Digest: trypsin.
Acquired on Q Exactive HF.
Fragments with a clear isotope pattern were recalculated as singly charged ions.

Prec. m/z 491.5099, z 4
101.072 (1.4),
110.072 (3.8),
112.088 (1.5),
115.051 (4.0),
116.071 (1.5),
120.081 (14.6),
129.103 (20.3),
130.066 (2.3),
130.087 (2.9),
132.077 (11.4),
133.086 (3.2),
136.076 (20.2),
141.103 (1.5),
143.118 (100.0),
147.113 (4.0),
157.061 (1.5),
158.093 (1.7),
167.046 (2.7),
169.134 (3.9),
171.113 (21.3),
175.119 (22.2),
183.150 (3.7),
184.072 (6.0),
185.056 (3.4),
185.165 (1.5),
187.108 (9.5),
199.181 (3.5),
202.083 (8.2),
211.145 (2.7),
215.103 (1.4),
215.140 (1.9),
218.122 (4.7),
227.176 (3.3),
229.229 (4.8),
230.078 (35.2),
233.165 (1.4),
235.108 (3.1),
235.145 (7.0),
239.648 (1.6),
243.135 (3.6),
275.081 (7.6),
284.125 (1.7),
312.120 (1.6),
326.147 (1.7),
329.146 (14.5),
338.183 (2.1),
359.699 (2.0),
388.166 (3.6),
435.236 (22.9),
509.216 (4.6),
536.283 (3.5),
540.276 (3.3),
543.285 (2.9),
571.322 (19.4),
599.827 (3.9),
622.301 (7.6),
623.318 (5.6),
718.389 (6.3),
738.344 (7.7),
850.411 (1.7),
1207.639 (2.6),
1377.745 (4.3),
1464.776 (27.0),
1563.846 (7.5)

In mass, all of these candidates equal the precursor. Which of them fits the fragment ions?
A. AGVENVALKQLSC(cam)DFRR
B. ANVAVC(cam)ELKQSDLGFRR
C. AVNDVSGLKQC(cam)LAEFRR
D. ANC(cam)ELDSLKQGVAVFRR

Candidate C, AVNDVSGLKQC(cam)LAEFRR.

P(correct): 99%
Annotated peaks: imm Q (101.07), imm R-NH3 (112.09), imm F (120.08), a2 (143.12), y1-NH3 (158.09), b2 (171.11), y1 (175.12), y3²⁺ (239.65), VND internal (329.15), y8²⁺ (540.28), y9 (1207.64), y11 (1377.75), y12 (1464.78), y13 (1563.85)